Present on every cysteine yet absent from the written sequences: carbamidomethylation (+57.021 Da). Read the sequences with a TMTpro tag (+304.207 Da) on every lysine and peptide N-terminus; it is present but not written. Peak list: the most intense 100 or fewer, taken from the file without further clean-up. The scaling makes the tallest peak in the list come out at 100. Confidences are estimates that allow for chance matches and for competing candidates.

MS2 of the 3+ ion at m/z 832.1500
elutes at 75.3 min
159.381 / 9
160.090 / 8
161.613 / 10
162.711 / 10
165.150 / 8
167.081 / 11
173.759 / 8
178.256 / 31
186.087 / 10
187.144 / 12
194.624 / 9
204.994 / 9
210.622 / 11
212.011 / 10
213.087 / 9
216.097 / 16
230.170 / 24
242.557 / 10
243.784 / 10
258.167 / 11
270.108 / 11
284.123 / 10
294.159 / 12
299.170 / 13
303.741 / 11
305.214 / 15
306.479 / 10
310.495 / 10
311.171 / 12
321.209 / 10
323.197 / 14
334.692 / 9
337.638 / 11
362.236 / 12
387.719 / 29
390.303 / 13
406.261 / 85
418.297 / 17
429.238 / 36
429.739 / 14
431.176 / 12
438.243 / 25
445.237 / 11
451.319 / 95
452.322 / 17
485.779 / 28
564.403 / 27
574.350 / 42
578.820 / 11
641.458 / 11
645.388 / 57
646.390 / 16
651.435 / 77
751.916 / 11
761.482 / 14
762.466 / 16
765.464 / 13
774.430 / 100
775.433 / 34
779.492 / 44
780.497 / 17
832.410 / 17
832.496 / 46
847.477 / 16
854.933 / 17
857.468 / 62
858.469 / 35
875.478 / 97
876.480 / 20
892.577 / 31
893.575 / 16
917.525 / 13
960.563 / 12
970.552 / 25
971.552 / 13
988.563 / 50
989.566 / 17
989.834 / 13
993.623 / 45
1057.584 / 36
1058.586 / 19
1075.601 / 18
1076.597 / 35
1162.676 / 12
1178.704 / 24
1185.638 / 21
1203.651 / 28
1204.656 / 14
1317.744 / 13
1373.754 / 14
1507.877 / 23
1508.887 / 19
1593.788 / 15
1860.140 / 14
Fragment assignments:
* 451.319 = y1 +K
* 564.403 = y2 +L
* 651.435 = y3 +S
* 779.492 = y4 +Q
* 892.577 = y5 +L
* 993.623 = y6 +T
* 1178.704 = y8 +GQ
* 406.261 = b1 +T
* 574.350 = b3 +PA
* 645.388 = b4 +A
* 774.430 = b5 +E
* 875.478 = b6 +T
* 988.563 = b7 +L
* 1075.601 = b8 +S
* 1203.651 = b9 +Q
* 1373.754 = b11 +LG
* 761.482 = y4-H2O
* 762.466 = y4-NH3
* 857.468 = b6-H2O
* 970.552 = b7-H2O
* 1057.584 = b8-H2O
* 1185.638 = b9-H2O
* 847.477 = a6
* 960.563 = a7
* 186.087 = int. GQ
* 216.097 = int. SQ
* 299.170 = int. QLG
* 305.214 = cleaved tag
* 452.322 = y1 M+1
* 646.390 = b4 M+1
* 775.433 = b5 M+1
* 780.497 = y4 M+1
* 858.469 = b6-H2O M+1
* 876.480 = b6 M+1
* 893.575 = y5 M+1
* 971.552 = b7-H2O M+1
* 989.566 = b7 M+1
* 1058.586 = b8-H2O M+1
* 1204.656 = b9 M+1
Proposed sequence: TPAAETLSQLGQTLQSLK (secure)
Mods: only the fixed ones
Molecular formula: C97[13C]14H190N24[15N]4O35
Calculated monoisotopic mass: 2493.4299 Da
Error: -0.7 ppm
Cleavages seen: 16 of 17
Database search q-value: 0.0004
Protein: Neuronal pentraxin-1 (NPTX1, Q15818)
Position in protein: 124-141
Neutral mass: 2493.428 Da

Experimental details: Sample source (organism): Homo sapiens. The study asks whether the natural product sanglifehrin A, which targets the collagen chaperone cyclophilin B, reduces collagen secretion by activated myofibroblasts. The secreted proteins of TGF-beta1-stimulated IMR-90 lung fibroblasts, with and without sanglifehrin A, were profiled by TMT-labelled quantitative proteomics. Each run holds a fraction of one multiplexed pool. The digesting enzyme was trypsin.